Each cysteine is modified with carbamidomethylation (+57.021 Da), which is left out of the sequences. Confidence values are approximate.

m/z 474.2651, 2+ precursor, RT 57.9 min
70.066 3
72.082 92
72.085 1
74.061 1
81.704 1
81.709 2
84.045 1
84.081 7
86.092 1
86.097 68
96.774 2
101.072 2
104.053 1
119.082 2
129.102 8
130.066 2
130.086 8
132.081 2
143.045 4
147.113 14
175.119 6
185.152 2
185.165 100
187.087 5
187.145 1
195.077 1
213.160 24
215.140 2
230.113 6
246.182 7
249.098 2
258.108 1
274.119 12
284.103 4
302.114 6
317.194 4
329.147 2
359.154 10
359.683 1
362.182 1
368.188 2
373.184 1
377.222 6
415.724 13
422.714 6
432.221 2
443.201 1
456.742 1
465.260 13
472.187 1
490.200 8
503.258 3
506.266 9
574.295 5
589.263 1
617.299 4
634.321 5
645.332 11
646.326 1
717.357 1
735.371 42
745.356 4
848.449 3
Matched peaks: 185.165 a2, 72.082 Imm-V, 86.097 Imm-L/I, 735.371 y6, 213.160 b2, 147.113 y1, 465.260 precursor-H2O(2+), 415.724 y7-H2O(2+), 359.154 TQE internal, 506.266 y4, 490.200 TQEM internal, 129.102 y1-H2O, 130.086 y1-NH3, 246.182 y2, 84.081 Imm-K-NH3, 230.113 TQ internal, 377.222 y3, 634.321 y5, 617.299 y5-NH3, 848.449 y7, 368.188 y6(2+), 101.072 Imm-Q, 215.140 LT internal, 84.045 Imm-E-H2O, 187.145 LT-CO internal, 104.053 Imm-M, 74.061 Imm-T, 717.357 y6-H2O, 258.108 QE internal
Assignment: VLTQEMVK
Reliability: 99%
Mods: none
Elemental formula: C41H74N10O13S
Monoisotopic mass: 946.5158 Da
Error: -0.1 ppm
Bond coverage: 7 of 7
Species: Escherichia coli
Measured neutral mass: 946.516 Da
Further peaks fit a co-eluting peptide: DWAAADAAR (2+, m/z 473.72): 175.119 y1, 302.114 b2, 317.194 y3, 432.221 y4, 503.258 y5, 574.295 y6, 645.332 y7

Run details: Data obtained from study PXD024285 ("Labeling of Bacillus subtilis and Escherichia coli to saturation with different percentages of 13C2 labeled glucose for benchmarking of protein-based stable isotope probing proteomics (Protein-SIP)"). Species listed for the study: Escherichia coli and Bacillus subtilis subsp. subtilis 6051-HGW. Benchmark for protein-based stable isotope probing: Escherichia coli and Bacillus subtilis pure cultures were grown to saturation labeling with glucose in which 0 to 10% was replaced by single-carbon labeled 13C2 glucose (eight levels, triplicate cultures). Proteomes were measured to test algorithms estimating 13C content of peptides. Recorded for this sample: strain: K12; material: cells; medium: M9 minimal medium with glucose; treatment: glucose-2-13C labeling; dose: 0% 13C2 glucose (natural abundance). The digest was prepared with trypsin. The peptide ions were fragmented by HCD; the mass spectrometer was Q Exactive Plus.